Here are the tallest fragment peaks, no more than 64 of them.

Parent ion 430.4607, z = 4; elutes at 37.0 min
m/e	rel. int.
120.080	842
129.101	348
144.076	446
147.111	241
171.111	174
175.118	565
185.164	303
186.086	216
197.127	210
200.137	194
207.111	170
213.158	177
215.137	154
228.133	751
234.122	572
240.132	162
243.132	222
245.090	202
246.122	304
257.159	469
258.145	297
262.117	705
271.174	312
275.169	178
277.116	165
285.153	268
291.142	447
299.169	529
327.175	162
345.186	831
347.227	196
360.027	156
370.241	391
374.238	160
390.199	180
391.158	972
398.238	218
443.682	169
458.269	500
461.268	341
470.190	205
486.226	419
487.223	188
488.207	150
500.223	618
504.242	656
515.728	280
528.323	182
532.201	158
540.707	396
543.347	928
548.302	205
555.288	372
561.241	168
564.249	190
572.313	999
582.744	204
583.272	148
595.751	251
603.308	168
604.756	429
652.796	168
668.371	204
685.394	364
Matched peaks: 147.111 -> y1, 275.169 -> y2, 374.238 -> y3, 461.268 -> y4, 548.302 -> y5, 561.241 -> y10^2, 604.756 -> y11^2, 171.111 -> b2, 228.133 -> b3, 299.169 -> b4, 398.238 -> b5, 129.101 -> y1-18, 257.159 -> y2-18, 258.145 -> y2-17, 595.751 -> y11-18^2, 200.137 -> a3, 271.174 -> a4, 370.241 -> a5, 186.086 -> int GGA, 285.153 -> int GGAV, 120.080 -> F immonium
Rank 1: LGGAVLSFSEATSSVQK plus a calcium ion in place of two protons (+37.947 Da), site not determined (0.90)
From protein: Multifunctional protein CAD (CAD, P27708)
Organism: Homo sapiens
Observed mass: 1717.814 Da

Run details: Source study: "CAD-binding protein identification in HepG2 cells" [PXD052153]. The sample analysed here came from Homo sapiens. The sample: strain: HepG2; material: cell lysate; genotype: stable expression of FLAG-tagged CAD; treatment: pull-down with bait FLAG-CAD; extract: anti-FLAG M2 affinity purification, on-bead tryptic digest. Cleavage enzyme: trypsin. Measured on Q Exactive (HCD).